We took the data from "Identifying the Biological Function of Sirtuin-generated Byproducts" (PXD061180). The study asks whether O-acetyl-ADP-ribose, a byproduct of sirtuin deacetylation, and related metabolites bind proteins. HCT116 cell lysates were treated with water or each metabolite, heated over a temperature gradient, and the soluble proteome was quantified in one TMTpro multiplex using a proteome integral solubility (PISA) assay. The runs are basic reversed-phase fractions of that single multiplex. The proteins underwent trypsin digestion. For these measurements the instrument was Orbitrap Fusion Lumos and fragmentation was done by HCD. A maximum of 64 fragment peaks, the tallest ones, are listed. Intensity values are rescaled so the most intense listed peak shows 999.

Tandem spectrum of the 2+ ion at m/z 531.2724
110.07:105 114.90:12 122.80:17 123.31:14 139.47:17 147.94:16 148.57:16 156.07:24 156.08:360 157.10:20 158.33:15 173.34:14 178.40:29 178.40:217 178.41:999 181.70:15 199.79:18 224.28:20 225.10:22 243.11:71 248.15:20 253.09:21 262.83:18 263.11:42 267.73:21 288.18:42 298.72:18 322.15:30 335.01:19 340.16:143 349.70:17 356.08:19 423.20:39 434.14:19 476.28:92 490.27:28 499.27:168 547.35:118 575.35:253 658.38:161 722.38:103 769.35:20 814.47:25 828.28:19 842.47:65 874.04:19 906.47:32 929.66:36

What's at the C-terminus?
It is histidine (H).

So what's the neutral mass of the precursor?
With 1.00728 as the proton mass, (m/z − 1.00728) × 2 = 1060.530 Da.

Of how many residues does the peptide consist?
Residues: 7.

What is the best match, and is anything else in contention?
1. [TMTpro]-NGVM[Oxidation]PSH	0.99

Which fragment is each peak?
110.07 [imm H]; 156.08 [y1]; 225.10 [y2-H2O]; 243.11 [y2]; 322.15 [y3-H2O]; 340.16 [y3]; 423.20 [y4-CH4SO]; 476.28 [b2]; 499.27 [parent-CH4SO++]; 547.35 [a3]; 575.35 [b3]; 658.38 [b4-CH4SO]; 722.38 [b4]; 842.47 [b6-CH4SO]; 906.47 [b6]

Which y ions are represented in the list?
y1, y2 and y3.

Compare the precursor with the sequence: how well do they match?
Theoretical m/z = 531.2721, thus error = +0.6 ppm.